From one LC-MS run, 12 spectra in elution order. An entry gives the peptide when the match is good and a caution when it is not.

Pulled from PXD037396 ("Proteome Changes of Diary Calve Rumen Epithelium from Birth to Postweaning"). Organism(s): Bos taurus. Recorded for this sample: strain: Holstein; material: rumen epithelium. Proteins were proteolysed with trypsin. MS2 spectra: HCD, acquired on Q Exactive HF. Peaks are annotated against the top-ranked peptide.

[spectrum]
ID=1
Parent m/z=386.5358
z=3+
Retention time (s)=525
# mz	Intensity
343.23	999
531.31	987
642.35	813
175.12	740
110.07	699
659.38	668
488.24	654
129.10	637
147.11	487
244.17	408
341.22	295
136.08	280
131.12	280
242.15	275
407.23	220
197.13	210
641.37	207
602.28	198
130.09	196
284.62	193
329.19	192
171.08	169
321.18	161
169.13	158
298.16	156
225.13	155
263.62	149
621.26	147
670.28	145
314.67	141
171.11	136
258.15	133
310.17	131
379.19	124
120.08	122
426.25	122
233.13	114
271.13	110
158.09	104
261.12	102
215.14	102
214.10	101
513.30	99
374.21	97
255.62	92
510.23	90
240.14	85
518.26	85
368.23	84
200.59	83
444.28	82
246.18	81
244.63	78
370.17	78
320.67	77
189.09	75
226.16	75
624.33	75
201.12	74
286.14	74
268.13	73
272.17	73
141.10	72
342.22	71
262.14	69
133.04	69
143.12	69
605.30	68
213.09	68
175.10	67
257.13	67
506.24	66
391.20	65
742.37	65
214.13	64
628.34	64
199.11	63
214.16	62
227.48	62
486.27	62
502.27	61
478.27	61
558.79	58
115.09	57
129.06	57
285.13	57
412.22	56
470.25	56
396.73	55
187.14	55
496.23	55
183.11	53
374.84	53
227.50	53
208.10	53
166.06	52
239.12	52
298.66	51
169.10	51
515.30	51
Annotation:
147.11 y1 +K
244.17 y2 +P
407.23 y3 +Y
478.27 y4 +A
742.37 y6 +YT
258.15 b2 +Q(deam)K
506.24 b9²⁺
129.10 y1-H2O
130.09 y1-NH3
226.16 y2-H2O
240.14 b2-H2O
136.08 immonium Y
Match: Q(deam)KSAYTAYPK - 35%; QKSAYTAYPK via the M+1 peak - 20%
Neutral mass: 1156.586 Da

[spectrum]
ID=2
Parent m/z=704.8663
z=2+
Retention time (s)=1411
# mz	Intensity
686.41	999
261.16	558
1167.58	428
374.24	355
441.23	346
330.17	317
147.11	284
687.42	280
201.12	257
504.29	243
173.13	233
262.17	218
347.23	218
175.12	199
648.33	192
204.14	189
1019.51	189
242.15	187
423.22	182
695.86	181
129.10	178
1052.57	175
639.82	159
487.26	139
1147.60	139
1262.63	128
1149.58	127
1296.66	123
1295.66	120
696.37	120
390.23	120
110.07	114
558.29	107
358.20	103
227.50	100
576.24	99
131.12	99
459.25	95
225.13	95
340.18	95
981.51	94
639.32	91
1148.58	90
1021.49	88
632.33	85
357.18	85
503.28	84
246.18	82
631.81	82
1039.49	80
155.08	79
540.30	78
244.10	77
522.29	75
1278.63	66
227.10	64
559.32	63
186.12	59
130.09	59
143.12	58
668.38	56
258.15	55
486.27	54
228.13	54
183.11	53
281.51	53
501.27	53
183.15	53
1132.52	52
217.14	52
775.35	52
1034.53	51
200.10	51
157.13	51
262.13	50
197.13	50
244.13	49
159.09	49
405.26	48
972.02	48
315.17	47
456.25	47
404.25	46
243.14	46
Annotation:
147.11 y1 +K
262.13 y2 +D
390.23 y3 +K
981.51 y8
1052.57 y9 +A
1167.58 y10 +D
1295.66 y11 +Q
648.33 y11²⁺
242.15 b2 +IQ
357.18 b3 +D
1019.51 b9
1147.60 b10 +K
1262.63 b11 +D
631.81 b11²⁺
129.10 y1-H2O
130.09 y1-NH3
244.13 y2-H2O
487.26 y4-H2O
1034.53 y9-H2O
1149.58 y10-H2O
1278.63 y11-NH3
639.32 y11-H2O²⁺
639.82 y11-NH3²⁺
225.13 b2-NH3
695.86 parent-H2O²⁺
1296.66 y11 isotope
Match: IQDAEIVLDKDK + a sodium ion in place of a proton (+21.982 Da) (site open) - 90%
Neutral mass: 1407.718 Da

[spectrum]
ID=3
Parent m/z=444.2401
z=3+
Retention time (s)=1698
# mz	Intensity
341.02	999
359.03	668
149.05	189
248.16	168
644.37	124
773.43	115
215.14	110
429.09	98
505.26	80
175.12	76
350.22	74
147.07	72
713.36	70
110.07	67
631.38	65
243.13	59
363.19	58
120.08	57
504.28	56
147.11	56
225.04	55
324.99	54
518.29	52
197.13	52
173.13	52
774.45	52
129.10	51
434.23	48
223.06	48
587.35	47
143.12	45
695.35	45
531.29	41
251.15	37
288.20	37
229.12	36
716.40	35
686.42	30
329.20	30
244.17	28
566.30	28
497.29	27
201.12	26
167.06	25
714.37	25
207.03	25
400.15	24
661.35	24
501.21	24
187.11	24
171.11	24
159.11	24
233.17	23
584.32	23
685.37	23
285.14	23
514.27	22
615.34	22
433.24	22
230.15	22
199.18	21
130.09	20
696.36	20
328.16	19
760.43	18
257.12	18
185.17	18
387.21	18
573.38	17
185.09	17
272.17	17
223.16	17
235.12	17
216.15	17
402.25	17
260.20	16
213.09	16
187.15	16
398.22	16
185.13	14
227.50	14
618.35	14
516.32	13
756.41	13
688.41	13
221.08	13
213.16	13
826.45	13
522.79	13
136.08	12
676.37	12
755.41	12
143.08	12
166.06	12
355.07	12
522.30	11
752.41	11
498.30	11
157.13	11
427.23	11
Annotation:
147.11 y1 +K
248.16 y2 +T
363.19 y3 +N(deam)
434.23 y4 +A
505.26 y5 +A
618.35 y6 +I
213.16 b2 +VL
350.22 b3 +H
497.29 b4 +F
584.32 b5 +S
713.36 b6 +E
826.45 b7 +I
129.10 y1-H2O
130.09 y1-NH3
230.15 y2-H2O
695.35 b6-H2O
185.17 a2
685.37 a6
110.07 immonium H
120.08 immonium F
Match: VLHFSEIAAN(deam)TK - 99%
Neutral mass: 1329.698 Da

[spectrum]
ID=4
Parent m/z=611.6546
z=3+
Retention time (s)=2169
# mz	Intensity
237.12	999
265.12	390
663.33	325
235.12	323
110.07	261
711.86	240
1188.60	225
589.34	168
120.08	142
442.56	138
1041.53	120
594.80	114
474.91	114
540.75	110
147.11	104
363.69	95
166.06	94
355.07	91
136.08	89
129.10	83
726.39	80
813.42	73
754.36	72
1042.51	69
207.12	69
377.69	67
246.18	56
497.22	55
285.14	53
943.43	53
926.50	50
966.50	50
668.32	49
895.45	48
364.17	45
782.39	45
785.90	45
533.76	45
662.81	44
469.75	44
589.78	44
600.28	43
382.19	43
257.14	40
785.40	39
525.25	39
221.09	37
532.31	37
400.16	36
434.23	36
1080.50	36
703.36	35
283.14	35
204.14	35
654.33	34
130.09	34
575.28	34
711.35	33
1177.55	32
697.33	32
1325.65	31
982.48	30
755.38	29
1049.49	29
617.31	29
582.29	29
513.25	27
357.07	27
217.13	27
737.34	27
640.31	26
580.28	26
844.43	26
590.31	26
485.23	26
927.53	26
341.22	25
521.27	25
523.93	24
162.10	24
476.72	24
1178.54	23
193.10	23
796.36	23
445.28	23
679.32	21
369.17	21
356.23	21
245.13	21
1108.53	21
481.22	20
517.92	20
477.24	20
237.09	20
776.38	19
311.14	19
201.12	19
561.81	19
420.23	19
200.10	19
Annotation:
147.11 y1 +K
204.14 y2 +G
364.17 y3 +C(cam)
477.24 y4 +L
640.31 y5 +Y
711.35 y6 +A
782.39 y7 +A
895.45 y8 +L
966.50 y9 +A
617.31 b6
754.36 b7 +H
377.69 b7²⁺
434.23 b8²⁺ +I
469.75 b9²⁺ +A
561.81 b11²⁺ +LA
129.10 y1-H2O
130.09 y1-NH3
844.43 y16-NH3²⁺
600.28 b6-NH3
737.34 b7-NH3
369.17 b7-NH3²⁺
726.39 b14-H2O²⁺
110.07 immonium H
136.08 immonium Y
Match: KGVTAC(cam)HIALAAYLC(cam)GK - 99%
Neutral mass: 1831.942 Da

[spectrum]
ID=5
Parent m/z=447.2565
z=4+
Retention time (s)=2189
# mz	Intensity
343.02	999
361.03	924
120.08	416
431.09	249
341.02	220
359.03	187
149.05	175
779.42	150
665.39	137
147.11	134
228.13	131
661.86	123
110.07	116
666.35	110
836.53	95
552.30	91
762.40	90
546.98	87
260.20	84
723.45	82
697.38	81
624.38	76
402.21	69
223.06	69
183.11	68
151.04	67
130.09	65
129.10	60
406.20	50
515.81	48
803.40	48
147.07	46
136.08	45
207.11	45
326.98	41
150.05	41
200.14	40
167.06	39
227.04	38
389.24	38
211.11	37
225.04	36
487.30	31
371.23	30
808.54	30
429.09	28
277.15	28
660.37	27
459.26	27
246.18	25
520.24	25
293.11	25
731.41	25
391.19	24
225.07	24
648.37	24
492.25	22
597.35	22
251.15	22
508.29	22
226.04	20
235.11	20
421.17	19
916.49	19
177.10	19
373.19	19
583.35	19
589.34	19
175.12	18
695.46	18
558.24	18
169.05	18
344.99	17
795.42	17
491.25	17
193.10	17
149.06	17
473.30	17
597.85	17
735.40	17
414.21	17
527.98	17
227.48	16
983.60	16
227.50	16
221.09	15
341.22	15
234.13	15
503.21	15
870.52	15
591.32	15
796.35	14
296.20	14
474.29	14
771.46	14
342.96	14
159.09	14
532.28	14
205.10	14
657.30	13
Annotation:
147.11 y1 +K
246.18 y2 +V
666.35 y6
803.40 y7 +H
402.21 y7²⁺
916.49 y8 +L
508.29 y9²⁺ +V
527.98 y14³⁺
546.98 y15³⁺ +G
205.10 b2 +FG
771.46 b7
870.52 b8 +V
983.60 b9 +L
589.34 b11²⁺ +HG
735.40 b13²⁺ +YE
129.10 y1-H2O
130.09 y1-NH3
591.32 y5-H2O
661.86 b12-H2O²⁺
762.40 b14-NH3²⁺
177.10 a2
421.17 internal-GYEA
110.07 immonium H
120.08 immonium F
136.08 immonium Y
Match: FGLRPTVVLHGYEAVK - 99%
Neutral mass: 1784.997 Da

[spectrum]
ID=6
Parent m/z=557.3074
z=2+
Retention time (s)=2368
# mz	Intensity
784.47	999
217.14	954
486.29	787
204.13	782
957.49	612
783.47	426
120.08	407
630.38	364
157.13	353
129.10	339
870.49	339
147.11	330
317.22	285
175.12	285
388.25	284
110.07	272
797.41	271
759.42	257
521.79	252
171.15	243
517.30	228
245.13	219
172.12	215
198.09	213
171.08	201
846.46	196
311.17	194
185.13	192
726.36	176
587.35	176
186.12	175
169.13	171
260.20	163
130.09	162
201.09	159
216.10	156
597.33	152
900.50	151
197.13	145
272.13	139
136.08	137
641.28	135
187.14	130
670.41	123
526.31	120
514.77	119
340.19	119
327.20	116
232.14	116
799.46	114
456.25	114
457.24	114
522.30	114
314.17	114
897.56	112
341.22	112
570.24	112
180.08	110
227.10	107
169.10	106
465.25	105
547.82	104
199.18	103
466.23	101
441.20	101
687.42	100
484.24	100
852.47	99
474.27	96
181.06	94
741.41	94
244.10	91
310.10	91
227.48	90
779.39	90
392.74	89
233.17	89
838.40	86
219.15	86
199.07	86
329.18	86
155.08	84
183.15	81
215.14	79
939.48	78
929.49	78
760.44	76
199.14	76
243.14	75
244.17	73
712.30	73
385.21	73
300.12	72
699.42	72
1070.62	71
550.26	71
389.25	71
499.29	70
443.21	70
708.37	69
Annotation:
147.11 y1 +K
204.13 y2 +G
317.22 y3 +L
388.25 y4 +A
517.30 y5 +E
630.38 y6 +L
759.42 y7 +E
846.46 y8 +S
929.49 y9 +T(-h2o)
465.25 y9²⁺
521.79 y10²⁺ +L
185.13 b2 +AL
484.24 b5 +T(-h2o)SE
597.33 b6 +L
726.36 b7 +E
797.41 b8 +A
129.10 y1-H2O
130.09 y1-NH3
186.12 y2-H2O
499.29 y5-H2O
741.41 y7-H2O
456.25 y9-H2O²⁺
466.23 b5-H2O
708.37 b7-H2O
779.39 b8-H2O
157.13 a2
300.12 internal-T(-h2o)SE
314.17 internal-LEA
443.21 internal-ELEA
Match: ALT(-h2o)SELEALGK - 90%
Neutral mass: 1112.600 Da

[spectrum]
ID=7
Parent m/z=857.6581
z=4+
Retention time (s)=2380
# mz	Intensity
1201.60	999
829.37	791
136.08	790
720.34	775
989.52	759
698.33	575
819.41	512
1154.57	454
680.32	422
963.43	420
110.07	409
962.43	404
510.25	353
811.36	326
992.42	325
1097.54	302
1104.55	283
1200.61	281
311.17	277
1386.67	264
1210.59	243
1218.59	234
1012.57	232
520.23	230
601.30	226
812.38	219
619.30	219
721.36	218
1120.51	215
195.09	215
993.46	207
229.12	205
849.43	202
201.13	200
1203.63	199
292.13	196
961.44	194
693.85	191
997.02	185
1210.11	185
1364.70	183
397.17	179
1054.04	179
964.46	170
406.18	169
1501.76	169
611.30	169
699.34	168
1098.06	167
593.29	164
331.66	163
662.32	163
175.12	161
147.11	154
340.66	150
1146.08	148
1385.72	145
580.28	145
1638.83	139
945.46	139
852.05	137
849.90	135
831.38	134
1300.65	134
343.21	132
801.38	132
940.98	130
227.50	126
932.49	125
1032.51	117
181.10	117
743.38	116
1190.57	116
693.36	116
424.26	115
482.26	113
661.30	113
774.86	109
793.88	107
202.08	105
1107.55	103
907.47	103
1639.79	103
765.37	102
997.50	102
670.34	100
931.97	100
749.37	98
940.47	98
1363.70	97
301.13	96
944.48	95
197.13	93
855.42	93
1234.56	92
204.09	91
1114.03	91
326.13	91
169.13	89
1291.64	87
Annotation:
175.12 y1 +R
406.18 y3 +C(cam)A
520.23 y4 +N
619.30 y5 +V
720.34 y6 +T
819.41 y7 +V
932.49 y8 +I
989.52 y9 +G
1104.55 y10 +N(deam)
1201.60 y11 +P
601.30 y11²⁺
940.47 y16²⁺
997.02 y17²⁺ +I
1054.04 y18²⁺ +N
1097.54 y19²⁺ +S
1154.57 y20²⁺ +N
1218.59 y21²⁺ +Q
195.09 b2 +HG
326.13 b3 +M
397.17 b4 +A
510.25 b5 +L
611.30 b6 +T
698.33 b7 +S
829.37 b8 +M
992.42 b9 +Y
1120.51 b10 +Q
774.86 b14²⁺
1114.03 b19²⁺
593.29 b6-H2O
680.32 b7-H2O
340.66 b7-H2O²⁺
811.36 b8-H2O
670.34 a7
202.08 internal-NS
292.13 internal-YQ
301.13 internal-HY
482.26 internal-PN(deam)GIV
110.07 immonium H
136.08 immonium Y
940.98 y16²⁺ isotope
Match: HGMALTSMYQNSNIQIHHYPN(deam)GIVTVNC(cam)AR - 99%
Neutral mass: 3426.603 Da

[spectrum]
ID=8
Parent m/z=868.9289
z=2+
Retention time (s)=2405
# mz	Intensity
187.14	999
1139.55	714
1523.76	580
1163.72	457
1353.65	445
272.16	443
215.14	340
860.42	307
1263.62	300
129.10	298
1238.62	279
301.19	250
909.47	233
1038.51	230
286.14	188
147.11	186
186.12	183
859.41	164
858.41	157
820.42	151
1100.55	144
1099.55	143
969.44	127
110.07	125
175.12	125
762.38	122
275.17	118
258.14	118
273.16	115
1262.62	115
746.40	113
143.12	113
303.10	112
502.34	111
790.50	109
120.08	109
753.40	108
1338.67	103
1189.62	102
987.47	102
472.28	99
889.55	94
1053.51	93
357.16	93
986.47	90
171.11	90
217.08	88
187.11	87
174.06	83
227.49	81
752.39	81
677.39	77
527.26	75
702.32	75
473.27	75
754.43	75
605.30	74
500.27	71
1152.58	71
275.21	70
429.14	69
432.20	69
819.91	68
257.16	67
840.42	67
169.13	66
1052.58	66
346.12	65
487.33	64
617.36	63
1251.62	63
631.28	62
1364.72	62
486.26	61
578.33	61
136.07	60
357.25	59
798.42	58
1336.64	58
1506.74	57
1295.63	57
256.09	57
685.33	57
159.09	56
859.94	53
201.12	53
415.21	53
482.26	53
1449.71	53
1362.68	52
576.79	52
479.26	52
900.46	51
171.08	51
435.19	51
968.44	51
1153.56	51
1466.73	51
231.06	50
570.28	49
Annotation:
147.11 y1 +K
415.21 y3 +HM
631.28 y5 +SE
702.32 y6 +A
858.41 y8 +GV
986.47 y9 +Q
1099.55 y10 +I
1262.62 y11 +Y
969.44 y9-NH3
357.16 b4-H2O
129.10 a2
859.41 parent-H2O²⁺
110.07 immonium H
136.07 immonium Y
987.47 y9 isotope
1100.55 y10 isotope
1263.62 y11 isotope
Match: VGMSVYIQGVASEHMK via the M+1 peak - 95%
Neutral mass: 1735.843 Da (M+1 peak)

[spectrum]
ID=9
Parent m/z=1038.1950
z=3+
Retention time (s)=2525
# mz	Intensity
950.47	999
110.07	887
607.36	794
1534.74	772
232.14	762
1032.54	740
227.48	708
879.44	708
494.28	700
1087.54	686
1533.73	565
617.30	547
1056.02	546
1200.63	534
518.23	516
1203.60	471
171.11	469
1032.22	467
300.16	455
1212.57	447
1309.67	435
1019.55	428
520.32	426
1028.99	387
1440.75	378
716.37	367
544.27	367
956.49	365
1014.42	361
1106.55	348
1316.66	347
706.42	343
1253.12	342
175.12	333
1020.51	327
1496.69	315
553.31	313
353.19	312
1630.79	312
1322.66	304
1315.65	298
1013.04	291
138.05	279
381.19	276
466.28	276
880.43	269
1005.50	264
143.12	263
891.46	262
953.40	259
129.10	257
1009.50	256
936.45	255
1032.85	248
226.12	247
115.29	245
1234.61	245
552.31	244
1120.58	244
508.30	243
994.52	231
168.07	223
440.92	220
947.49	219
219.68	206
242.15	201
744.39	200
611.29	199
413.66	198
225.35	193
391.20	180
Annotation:
175.12 y1 +R
232.14 y2 +G
518.23 y5 +GND
617.30 y6 +V
716.37 y7 +V
879.44 y8 +Y
950.47 y9 +A
1087.54 y10 +H
544.27 y10²⁺
1200.63 y11 +L
1315.65 y12 +D
1630.79 y15 +TDV
1056.02 y19²⁺
1106.55 y20²⁺ +T
1203.60 y22²⁺ +GH
1253.12 y23²⁺ +V
1309.67 y24²⁺ +L
381.19 b4
494.28 b5 +L
607.36 b6 +L
706.42 b7 +V
956.49 b18²⁺
1013.04 b19²⁺ +L
1440.75 b27²⁺
880.43 y16-H2O²⁺
226.12 b3-H2O
947.49 b18-H2O²⁺
466.28 a5
110.07 immonium H
1316.66 y12 isotope
Match: VSGHLLVGHTPVHFTDVDLHAYVVGNDGR via the M+1 peak - 99%
Neutral mass: 3111.563 Da (M+1 peak)

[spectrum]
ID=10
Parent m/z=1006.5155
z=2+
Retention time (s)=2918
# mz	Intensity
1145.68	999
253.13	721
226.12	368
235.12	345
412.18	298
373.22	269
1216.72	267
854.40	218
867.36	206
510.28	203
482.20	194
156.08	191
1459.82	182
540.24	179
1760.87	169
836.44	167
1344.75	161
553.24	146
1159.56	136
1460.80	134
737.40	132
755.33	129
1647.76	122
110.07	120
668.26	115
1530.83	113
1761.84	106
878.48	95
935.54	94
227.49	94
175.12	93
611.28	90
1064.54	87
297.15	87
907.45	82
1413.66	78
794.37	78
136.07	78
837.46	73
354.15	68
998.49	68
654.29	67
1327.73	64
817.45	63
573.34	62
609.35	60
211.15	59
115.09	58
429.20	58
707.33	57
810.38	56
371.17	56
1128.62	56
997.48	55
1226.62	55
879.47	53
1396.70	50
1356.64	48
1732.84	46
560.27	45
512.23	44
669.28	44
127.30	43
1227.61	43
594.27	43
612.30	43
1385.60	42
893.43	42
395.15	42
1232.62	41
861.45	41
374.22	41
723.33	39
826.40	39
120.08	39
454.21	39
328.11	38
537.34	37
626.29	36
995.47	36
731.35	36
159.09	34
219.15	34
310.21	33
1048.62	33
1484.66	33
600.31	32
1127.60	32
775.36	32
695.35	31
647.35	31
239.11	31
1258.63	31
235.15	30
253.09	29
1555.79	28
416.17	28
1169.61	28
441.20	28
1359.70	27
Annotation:
175.12 y1 +R
373.22 y3 +PT
510.28 y4 +H
609.35 y5 +V
737.40 y6 +Q
935.54 y8 +VV
1048.62 y9 +L
1145.68 y10 +P
573.34 y10²⁺
1216.72 y11 +A
1344.75 y12 +Q
1459.82 y13 +D
1530.83 y14 +A
878.48 y16²⁺ +PQ
354.15 b3 +C(pyrocam)LP
482.20 b4 +Q
553.24 b5 +A
668.26 b6 +D
867.36 b8 +QA
1327.73 y12-NH3
1258.63 b12-NH3
454.21 a4
297.15 internal-PQA
310.21 internal-PLV
412.18 internal-PQAD
537.34 internal-PLVVQ
540.24 internal-PQADQ
611.28 internal-PQADQA
110.07 immonium H
Match: C(pyrocam)LPQADQAPLVVQVHPTR - 75%
Neutral mass: 2011.016 Da

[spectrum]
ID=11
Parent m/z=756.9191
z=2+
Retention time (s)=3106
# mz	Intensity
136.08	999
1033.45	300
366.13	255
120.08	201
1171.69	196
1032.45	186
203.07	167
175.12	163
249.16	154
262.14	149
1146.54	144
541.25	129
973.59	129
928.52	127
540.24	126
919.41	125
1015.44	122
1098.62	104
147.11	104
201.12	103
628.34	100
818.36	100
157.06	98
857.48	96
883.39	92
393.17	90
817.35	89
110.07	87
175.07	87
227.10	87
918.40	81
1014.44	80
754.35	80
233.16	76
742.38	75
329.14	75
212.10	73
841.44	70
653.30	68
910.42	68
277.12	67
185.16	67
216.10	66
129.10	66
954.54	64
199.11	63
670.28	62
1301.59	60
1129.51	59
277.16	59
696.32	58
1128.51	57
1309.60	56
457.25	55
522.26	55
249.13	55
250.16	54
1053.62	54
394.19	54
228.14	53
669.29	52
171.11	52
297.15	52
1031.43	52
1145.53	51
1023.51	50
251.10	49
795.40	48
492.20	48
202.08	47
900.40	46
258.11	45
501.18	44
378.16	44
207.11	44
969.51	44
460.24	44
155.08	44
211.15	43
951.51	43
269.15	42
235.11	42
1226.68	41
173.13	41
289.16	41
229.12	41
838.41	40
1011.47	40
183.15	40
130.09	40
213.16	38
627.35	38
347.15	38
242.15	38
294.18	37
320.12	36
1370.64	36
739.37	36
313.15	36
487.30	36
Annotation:
147.11 y1 +K
294.18 y2 +F
457.25 y3 +Y
627.35 y5 +AV
742.38 y6 +N(deam)
841.44 y7 +V
954.54 y8 +L
1053.62 y9 +V
175.07 b2 +SS
347.15 b4 +TA
460.24 b5 +L
129.10 y1-H2O
130.09 y1-NH3
277.16 y2-NH3
157.06 b2-H2O
258.11 b3-H2O
329.14 b4-H2O
120.08 immonium F
136.08 immonium Y
Match: SSTALVLVN(deam)AVYFK - 95%
Neutral mass: 1511.824 Da

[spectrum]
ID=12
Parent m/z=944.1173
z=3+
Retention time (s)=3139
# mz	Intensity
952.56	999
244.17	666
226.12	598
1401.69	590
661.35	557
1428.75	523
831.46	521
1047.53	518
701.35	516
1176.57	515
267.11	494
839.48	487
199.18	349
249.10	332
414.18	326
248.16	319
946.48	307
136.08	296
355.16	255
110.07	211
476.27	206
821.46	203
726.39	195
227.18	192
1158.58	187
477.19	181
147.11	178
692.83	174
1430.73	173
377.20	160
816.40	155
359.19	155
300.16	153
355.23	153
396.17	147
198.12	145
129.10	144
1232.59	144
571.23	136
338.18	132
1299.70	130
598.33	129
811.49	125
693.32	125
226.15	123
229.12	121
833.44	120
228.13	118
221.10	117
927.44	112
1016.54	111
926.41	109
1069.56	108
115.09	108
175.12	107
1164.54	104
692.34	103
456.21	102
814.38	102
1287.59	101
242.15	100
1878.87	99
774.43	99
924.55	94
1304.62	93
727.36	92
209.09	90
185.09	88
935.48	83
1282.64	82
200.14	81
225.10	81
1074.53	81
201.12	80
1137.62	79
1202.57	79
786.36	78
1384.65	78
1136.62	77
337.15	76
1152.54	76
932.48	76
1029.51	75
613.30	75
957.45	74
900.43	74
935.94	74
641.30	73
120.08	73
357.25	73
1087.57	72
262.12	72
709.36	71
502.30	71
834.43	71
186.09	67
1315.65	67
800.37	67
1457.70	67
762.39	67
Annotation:
147.11 y1 +K
244.17 y2 +P
357.25 y3 +L
762.39 y6 +EFE
833.44 y7 +A
1069.56 y9 +HV
267.11 b2 +EH
414.18 b3 +F
641.30 b5 +LN
129.10 y1-H2O
226.15 y2-H2O
816.40 y7-NH3
249.10 b2-H2O
396.17 b3-H2O
786.36 b6-H2O
900.43 b7-NH3
613.30 a5
110.07 immonium H
120.08 immonium F
136.08 immonium Y
Match: EHFLNYLTQC(cam)QYYHVAEFELPK via the M+1 peak - 60%; EHFLNYLTQC(cam)Q(deam)YYHVAEFELPK - 15%; EHFLNYLTQ(deam)C(cam)QYYHVAEFELPK - 10%
Neutral mass: 2829.330 Da (M+1 peak)